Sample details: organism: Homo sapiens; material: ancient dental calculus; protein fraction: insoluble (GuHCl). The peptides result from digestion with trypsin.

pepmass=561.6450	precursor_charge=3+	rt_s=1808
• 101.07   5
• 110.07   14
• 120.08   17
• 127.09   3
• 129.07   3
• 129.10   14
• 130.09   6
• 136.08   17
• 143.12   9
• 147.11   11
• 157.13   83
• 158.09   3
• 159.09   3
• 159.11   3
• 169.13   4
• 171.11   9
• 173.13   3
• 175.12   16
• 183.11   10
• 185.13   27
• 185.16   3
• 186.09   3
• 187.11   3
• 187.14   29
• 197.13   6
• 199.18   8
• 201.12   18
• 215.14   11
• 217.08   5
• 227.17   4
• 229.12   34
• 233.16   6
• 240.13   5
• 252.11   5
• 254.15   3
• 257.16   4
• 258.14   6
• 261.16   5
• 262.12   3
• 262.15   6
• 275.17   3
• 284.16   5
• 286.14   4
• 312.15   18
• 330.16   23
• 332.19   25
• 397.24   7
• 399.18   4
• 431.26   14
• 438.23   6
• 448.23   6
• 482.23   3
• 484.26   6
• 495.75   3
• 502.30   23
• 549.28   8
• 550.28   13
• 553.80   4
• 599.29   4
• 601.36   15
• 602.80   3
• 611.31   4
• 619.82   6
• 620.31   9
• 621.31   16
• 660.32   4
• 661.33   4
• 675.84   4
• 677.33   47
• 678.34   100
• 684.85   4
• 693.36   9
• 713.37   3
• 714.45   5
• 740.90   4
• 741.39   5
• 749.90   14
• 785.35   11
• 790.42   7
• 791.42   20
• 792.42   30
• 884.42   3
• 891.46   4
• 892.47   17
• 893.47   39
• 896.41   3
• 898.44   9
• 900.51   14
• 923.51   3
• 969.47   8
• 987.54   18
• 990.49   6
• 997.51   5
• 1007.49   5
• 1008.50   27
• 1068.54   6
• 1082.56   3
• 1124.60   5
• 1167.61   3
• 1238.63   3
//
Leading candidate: AIIFNHSGEIVAVGQK
Posterior probability: 99%
Modified residues: none
Monoisotopic mass: 1681.9152 Da
Matched intensity: 34%
Cleavages seen: 13 of 15
Stretches of unproven order: A1-I2, G8-E9
Peak labels: 101.07 [immonium Q], 110.07 [immonium H], 120.08 [immonium F], 129.10 [y1-H2O], 130.09 [y1-NH3], 147.11 [y1], 157.13 [a2], 185.13 [b2], 257.16 [y2-H2O], 258.14 [y2-NH3], 275.17 [y2], 332.19 [y3], 399.18 [internal FNH], 431.26 [y4], 502.30 [y5], 553.80 [y11-H2O^2], 601.36 [y6], 611.31 [y12-NH3^2], 619.82 [y12^2], 684.85 [y13-NH3^2], 693.36 [y13^2], 714.45 [y7], 740.90 [y14-H2O^2], 741.39 [y14-NH3^2], 749.90 [y14^2], 900.51 [y9], 969.47 [b9], 987.54 [y10], 1082.56 [b10], 1124.60 [y11], 1238.63 [y12]